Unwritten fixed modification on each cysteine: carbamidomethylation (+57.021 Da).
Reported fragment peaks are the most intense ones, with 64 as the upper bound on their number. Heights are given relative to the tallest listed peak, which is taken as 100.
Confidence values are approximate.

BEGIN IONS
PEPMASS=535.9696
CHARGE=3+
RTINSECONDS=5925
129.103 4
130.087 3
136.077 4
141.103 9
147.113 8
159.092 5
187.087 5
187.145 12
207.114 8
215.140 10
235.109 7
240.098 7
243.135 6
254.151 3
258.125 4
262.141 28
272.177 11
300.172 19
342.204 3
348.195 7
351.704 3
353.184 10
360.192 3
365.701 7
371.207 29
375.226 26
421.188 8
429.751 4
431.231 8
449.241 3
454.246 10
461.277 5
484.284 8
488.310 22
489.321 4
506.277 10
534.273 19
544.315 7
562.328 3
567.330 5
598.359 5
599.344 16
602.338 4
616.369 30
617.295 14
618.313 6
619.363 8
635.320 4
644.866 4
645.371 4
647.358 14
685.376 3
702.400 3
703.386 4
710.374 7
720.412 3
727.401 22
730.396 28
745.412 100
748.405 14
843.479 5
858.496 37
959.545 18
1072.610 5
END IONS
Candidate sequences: {"LWAYLTIEQLLDK": "very strong, 99%"}
Molecular formula: C77H120N16O21
Calculated monoisotopic mass: 1604.8814 Da
Mass error: +3.5 ppm
Matched intensity: 79%
Backbone bonds with an ion: 11 of 12
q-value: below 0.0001
Order not shown by the fragments: L1-W2
Ions assigned: y1 at 147.113; y2 at 262.141; y3 at 375.226; y4 at 488.310; y5 at 616.369; y6 at 745.412; y7 at 858.496; y7²⁺ at 429.751; y8 at 959.545; b2 at 300.172; b3 at 371.207; b4 at 534.273; b5 at 647.358; b6 at 748.405; y1-H2O at 129.103; y1-NH3 at 130.087; y5-H2O at 598.359; y5-NH3 at 599.344; y6-H2O at 727.401; y11-H2O²⁺ at 644.866; b6-H2O at 730.396; b7-H2O at 843.479; a2 at 272.177; a4 at 506.277; a5 at 619.363; a6 at 720.412; internal-LT-CO at 187.145; internal-AY-CO at 207.114; internal-LT at 215.140; internal-AY at 235.109; internal-IE at 243.135; internal-WA at 258.125; internal-LLD at 342.204; internal-AYL at 348.195; internal-WAY at 421.188; internal-AYLT at 449.241; imm. Y at 136.077; imm. W at 159.092; y11-H2O²⁺ 13C at 645.371

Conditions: Proteins were proteolysed with trypsin. The instrument was Orbitrap Fusion Lumos, and the fragmentation method was HCD.